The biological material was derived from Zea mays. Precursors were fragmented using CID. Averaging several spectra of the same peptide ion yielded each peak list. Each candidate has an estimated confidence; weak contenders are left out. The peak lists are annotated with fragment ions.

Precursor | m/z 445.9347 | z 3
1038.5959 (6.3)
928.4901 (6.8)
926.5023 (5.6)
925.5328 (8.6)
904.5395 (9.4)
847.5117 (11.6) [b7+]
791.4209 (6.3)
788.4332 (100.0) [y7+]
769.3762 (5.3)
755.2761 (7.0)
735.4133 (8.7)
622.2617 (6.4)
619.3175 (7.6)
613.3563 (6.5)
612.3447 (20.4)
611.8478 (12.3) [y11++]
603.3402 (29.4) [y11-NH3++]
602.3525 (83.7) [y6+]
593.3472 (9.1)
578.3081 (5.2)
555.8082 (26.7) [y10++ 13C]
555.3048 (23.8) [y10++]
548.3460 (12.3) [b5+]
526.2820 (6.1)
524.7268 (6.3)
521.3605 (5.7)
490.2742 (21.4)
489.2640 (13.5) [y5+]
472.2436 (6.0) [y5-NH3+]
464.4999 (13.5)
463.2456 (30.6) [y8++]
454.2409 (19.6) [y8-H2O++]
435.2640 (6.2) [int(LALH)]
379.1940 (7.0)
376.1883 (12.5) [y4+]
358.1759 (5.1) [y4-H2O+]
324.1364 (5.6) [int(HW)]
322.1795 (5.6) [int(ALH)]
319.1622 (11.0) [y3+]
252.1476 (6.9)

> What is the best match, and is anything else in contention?
LLALHWLLGSGR
Est. probability: 99%
Could also be: none